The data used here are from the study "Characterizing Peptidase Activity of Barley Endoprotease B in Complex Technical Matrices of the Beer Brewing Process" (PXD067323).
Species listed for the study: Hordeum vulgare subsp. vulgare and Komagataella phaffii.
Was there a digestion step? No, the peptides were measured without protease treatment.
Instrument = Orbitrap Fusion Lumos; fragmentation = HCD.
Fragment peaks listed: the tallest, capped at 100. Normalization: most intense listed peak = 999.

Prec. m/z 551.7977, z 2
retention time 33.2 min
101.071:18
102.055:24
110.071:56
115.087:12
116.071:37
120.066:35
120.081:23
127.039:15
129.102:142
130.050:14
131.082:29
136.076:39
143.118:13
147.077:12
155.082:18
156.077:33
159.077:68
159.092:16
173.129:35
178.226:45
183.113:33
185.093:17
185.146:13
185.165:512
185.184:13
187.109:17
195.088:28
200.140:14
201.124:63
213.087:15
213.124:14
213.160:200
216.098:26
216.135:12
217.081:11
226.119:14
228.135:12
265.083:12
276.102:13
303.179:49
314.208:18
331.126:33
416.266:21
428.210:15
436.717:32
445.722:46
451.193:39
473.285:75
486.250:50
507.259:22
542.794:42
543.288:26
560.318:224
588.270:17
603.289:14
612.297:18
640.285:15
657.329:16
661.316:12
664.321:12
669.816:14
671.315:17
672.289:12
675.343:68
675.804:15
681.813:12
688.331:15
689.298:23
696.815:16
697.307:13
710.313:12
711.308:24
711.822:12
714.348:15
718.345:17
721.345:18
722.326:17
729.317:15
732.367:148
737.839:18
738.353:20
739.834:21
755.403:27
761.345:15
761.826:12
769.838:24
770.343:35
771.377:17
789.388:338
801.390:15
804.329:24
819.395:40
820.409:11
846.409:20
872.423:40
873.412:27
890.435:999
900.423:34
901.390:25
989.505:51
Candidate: LVTGGDSGIGRA (secure, 99%)
PTMs: none | Formula: C45H79N15O17 | Calculated monoisotopic mass: 1101.5778 Da | Precursor error: +2.7 ppm | Share of listed intensity explained: 68% | Bonds covered: 9 of 11 | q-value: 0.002 | From protein: Predicted protein (LOC123424293, F2CSK4) | Position in protein: 98-109 | Precursor neutral mass: 1101.581 Da | Residues whose order the peaks leave open: G10-A12
Fragment assignments: 131.08 is internal TG-CO; 159.08 is internal TG; 173.13 is internal VT-CO; 183.11 is internal VT-H2O; 185.17 is a2; 201.12 is internal VT; 213.16 is b2; 216.10 is internal TGG; 228.14 is internal GIG; 303.18 is y3; 314.21 is b3; 331.13 is internal TGGD; 416.27 is y4; 436.72 is y10-H2O++; 445.72 is y10++; 473.29 is y5; 486.25 is y11-H2O++; 542.79 is parent-H2O++; 560.32 is y6; 612.30 is b7-H2O; 657.33 is y7-H2O; 675.34 is y7; 732.37 is y8; 771.38 is y9-H2O; 789.39 is y9; 872.42 is y10-H2O; 873.41 is y10-NH3; 890.44 is y10; 989.51 is y11